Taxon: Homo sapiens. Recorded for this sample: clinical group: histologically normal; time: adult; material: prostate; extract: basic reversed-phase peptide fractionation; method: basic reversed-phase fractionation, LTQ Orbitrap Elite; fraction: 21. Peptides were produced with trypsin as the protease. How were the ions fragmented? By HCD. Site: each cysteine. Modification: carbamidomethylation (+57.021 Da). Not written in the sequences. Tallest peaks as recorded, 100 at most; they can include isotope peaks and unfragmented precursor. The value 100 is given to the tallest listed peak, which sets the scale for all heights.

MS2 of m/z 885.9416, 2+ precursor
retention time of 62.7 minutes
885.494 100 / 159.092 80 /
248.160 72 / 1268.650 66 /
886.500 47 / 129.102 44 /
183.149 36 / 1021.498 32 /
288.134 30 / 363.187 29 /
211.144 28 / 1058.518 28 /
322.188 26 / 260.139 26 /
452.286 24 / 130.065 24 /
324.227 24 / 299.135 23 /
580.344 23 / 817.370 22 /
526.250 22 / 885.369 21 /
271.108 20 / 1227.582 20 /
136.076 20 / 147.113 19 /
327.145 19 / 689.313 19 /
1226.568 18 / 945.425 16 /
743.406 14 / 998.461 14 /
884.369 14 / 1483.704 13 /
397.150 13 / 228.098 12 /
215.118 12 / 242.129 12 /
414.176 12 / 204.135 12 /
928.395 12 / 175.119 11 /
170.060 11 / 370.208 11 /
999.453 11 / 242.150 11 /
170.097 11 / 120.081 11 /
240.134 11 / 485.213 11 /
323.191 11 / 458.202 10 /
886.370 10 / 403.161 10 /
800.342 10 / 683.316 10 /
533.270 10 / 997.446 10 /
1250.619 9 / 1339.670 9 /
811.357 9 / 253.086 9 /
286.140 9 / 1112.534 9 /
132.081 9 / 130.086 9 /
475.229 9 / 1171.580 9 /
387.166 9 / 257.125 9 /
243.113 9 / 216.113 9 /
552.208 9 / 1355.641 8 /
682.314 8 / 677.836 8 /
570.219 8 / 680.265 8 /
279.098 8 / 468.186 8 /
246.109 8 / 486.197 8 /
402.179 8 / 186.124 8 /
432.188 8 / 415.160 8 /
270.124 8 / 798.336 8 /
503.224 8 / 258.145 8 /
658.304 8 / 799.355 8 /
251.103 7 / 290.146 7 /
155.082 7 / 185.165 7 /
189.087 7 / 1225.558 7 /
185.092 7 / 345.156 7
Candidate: WTGSAPILQQYYN(deam)TK - 99%
Formula: C82H119N19O25; Precursor error: +3.5 ppm; Share of listed intensity explained: 45%; Bonds covered: 12 of 14; Source protein: Protein-glutamine gamma-glutamyltransferase 4 (TGM4, P49221); Protein's organism: Homo sapiens; Measured neutral mass: 1769.869 Da
Peak identities: 147.113 (y1) | 248.160 (y2) | 363.187 (y3) | 526.250 (y4) | 689.313 (y5) | 817.370 (y6) | 945.425 (y7) | 1058.518 (y8) | 1268.650 (y10) | 288.134 (b2) | 345.156 (b3) | 432.188 (b4) | 503.224 (b5) | 129.102 (y1-H2O) | 130.086 (y1-NH3) | 799.355 (y6-H2O) | 800.342 (y6-NH3) | 928.395 (y7-NH3) | 270.124 (b2-H2O) | 327.145 (b3-H2O) | 414.176 (b4-H2O) | 485.213 (b5-H2O) | 260.139 (a2) | 475.229 (a5) | 228.098 (int(TGS-H2O)) | 246.109 (int(TGS)) | 324.227 (int(PIL)) | 370.208 (int(LQQ)) | 452.286 (int(PILQ)) | 533.270 (int(LQQY)) | 570.219 (int(QYYN(deam))) | 580.344 (int(PILQQ)) | 743.406 (int(PILQQY)) | 136.076 (imm Y) | 159.092 (imm W)